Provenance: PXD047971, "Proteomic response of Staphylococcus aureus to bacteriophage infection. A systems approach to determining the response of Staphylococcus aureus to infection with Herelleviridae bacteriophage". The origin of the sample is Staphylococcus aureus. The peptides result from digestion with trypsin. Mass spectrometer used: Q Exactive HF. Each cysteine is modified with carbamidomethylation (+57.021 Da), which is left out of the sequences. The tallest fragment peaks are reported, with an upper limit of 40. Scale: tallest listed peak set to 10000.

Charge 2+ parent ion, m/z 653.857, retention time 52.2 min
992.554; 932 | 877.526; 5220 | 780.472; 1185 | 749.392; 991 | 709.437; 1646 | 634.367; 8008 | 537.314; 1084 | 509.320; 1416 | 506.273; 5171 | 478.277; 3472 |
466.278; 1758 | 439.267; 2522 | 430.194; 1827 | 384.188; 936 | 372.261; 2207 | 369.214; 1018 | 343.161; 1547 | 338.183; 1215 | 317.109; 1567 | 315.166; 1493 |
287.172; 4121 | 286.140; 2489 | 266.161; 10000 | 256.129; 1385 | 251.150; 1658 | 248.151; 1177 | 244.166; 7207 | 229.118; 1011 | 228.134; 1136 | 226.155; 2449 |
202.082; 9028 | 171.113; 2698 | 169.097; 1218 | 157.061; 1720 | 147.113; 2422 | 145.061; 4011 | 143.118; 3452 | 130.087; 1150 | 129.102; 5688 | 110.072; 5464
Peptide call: SGGLDPASLHKPK
Certainty: firm, 99%
Molecular formula: C57H95N17O18; Calculated mass: 1305.7041 Da; Intensity explained: 90%; Bond coverage: 10 of 12; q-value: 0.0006
Peak annotations: y1 = 147.113; y2 = 244.166; y3 = 372.261; y4 = 509.320; y6 = 709.437; y7 = 780.472; y8 = 877.526; y8^2 = 439.267; y9 = 992.554; b2 = 145.061; b3 = 202.082; b4 = 315.166; b5 = 430.194; y1-18 = 129.102; y1-17 = 130.087; y2-18 = 226.155; a4 = 287.172; int. GL-28 = 143.118; int. PA = 169.097; int. GL = 171.113; int. GGL = 228.134; int. LD = 229.118; int. LH = 251.150; int. PAS = 256.129; int. HK = 266.161; int. GLD = 286.140; int. SLH = 338.183; int. GGLD = 343.161; int. PASL = 369.214; int. SLHK = 466.278; int. PASLH = 506.273; int. PASLHK = 634.367; imm H = 110.072